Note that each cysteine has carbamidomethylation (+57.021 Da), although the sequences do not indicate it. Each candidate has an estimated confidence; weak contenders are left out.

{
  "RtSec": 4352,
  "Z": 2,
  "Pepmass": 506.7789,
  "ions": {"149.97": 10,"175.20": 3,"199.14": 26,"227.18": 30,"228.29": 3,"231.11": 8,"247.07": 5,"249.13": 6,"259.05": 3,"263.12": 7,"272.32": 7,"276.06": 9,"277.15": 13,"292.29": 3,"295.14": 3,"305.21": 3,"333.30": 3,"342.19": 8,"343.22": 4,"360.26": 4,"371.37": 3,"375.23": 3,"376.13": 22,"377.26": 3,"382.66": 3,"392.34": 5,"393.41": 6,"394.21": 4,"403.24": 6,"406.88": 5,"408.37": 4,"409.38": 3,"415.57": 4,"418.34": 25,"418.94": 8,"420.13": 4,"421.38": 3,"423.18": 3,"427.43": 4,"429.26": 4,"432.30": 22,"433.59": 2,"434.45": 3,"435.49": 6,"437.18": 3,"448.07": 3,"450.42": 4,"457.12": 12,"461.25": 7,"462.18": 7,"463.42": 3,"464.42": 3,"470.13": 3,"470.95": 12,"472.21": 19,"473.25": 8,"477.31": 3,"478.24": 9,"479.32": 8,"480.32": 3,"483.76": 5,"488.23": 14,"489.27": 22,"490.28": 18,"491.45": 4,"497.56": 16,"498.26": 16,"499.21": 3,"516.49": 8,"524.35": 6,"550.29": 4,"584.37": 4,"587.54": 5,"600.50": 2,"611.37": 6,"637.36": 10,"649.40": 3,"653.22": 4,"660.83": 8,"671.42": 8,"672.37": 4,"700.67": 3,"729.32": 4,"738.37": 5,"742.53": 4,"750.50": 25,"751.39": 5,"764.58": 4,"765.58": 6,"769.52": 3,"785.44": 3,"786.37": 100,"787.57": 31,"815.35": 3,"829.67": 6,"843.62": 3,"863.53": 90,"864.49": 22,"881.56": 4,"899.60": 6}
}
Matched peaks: {"y1": 149.97, "y2": 263.12, "y3": 376.13, "y5": 584.37, "y6": 671.42, "y7": 786.37, "b2": 227.18, "b3": 342.19, "b4": 429.26, "b6": 637.36, "b7": 750.50, "b8": 863.53, "b8²⁺": 432.30, "a2": 199.14, "y3 isotope": 377.26, "y6 isotope": 672.37, "b7 isotope": 751.39, "b8 isotope": 864.49}
Proposed peptide: LLDSAHIIM
Conf.: secure, 99%
Modifications: none; Theoretical neutral mass: 1011.5423 Da; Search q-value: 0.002; Protein match: Branched-chain-amino-acid aminotransferase (ilvE, Q1D827); Protein positions: 67-75

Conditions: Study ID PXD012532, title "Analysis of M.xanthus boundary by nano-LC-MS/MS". Organism of origin: Myxococcus xanthus DK 1622. Sample conditions: strain: DK1622; material: colony cells from interaction zone; medium: CTT agar (1.5%); pairing: wild type with wild type (non-boundary); genotype: wild type. Digestion enzyme: trypsin. Measured on LTQ Orbitrap Velos (CID). Fragment masses are of low resolution, good to about 0.5 m/z.